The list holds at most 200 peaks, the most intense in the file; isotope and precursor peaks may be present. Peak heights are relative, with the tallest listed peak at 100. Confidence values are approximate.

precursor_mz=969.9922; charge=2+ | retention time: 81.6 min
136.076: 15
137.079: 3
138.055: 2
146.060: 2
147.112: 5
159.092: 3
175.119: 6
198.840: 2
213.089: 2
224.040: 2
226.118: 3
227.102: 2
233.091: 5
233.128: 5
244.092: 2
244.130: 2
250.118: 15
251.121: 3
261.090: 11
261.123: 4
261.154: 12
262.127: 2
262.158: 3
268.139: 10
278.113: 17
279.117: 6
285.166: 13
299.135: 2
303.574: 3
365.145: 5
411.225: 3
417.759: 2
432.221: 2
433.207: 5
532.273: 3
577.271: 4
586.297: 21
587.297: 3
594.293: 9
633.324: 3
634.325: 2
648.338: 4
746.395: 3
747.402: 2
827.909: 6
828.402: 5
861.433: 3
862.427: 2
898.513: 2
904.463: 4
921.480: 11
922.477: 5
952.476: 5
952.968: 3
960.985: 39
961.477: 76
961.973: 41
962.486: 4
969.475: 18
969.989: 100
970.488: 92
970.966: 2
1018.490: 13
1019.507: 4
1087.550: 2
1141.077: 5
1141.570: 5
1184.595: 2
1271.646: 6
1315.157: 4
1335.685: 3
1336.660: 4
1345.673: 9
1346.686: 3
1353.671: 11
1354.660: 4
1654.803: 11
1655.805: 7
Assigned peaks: {"175.12": "y1 +R", "586.30": "y4 +YFT", "1018.49": "y8", "1345.67": "y11 +LVD", "1654.80": "y14 +PPD", "827.91": "y14^2", "285.17": "b2 +QR", "594.29": "b5 +PPD", "921.48": "b8 +LVD", "1353.67": "b12", "268.14": "b2-NH3", "577.27": "b5-NH3", "904.46": "b8-NH3", "1335.69": "b12-H2O", "1336.66": "b12-NH3", "960.99": "parent-H2O^2", "961.48": "parent-NH3^2", "969.99": "parent^2", "433.21": "int(VDFA)", "136.08": "imm. Y", "137.08": "imm. Y 13C", "587.30": "y4 13C", "922.48": "b8 13C", "961.97": "parent-NH3^2 13C", "970.49": "parent^2 13C", "1346.69": "y11 13C", "1655.81": "y14 13C"}
Proposed sequence: QRPPDLVDFAVDYFTR [90%]
Elemental formula: C89H131N23O26
Calculated monoisotopic mass: 1937.9636 Da
Mass error: +3.2 ppm
Taxon: Bos taurus
Neutral mass: 1937.970 Da
Residues the ladder does not order: Q1-R2, P3-D5, L6-D8, F9-D12, Y13-T15

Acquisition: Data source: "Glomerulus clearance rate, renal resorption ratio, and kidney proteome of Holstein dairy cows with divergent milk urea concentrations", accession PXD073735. Species of origin: Bos taurus. Sample details: strain: German Holstein; material: kidney cortex and medulla; medium: total mixed ration, 15% crude protein. enzyme=trypsin. The spectra were recorded on Q Exactive HF.